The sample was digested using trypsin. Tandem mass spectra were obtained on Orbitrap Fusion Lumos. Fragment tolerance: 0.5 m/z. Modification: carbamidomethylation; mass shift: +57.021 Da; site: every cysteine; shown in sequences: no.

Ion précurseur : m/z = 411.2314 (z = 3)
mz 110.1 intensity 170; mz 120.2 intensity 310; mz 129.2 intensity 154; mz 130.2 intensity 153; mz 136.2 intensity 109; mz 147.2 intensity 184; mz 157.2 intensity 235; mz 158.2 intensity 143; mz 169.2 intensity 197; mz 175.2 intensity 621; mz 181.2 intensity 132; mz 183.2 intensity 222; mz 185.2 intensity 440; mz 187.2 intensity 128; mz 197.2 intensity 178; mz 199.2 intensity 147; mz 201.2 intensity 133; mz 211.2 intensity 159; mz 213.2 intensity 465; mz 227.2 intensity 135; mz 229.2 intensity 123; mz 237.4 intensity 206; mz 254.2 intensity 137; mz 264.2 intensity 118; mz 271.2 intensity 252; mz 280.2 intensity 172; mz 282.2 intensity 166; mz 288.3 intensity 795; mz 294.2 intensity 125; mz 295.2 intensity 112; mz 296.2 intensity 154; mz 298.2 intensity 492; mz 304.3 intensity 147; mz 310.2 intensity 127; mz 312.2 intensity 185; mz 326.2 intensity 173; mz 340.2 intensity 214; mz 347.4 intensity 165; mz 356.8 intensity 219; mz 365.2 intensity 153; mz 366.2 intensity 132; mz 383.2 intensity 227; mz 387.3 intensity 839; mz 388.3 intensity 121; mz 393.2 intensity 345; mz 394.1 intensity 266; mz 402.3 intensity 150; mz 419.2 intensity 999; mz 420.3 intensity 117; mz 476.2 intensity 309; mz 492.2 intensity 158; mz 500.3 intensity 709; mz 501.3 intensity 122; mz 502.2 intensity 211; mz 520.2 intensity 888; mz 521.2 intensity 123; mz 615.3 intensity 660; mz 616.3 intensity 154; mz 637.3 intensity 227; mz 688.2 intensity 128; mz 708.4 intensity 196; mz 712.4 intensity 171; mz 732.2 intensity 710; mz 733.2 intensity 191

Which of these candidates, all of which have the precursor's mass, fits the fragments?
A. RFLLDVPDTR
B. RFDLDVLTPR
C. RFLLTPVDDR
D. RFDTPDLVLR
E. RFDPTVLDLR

D

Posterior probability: 99%
Annotated peaks: 175.2 is y1, 288.3 is y2, 387.3 is y3, 500.3 is y4, 615.3 is y5, 712.4 is y6, 356.8 is y6++, 419.2 is b3, 520.2 is b4, 732.2 is b6, 502.2 is b4-H2O, 492.2 is a4, 120.2 is imm. F, 388.3 is y3 isotope, 420.3 is b3 isotope, 501.3 is y4 isotope, 521.2 is b4 isotope, 616.3 is y5 isotope, 733.2 is b6 isotope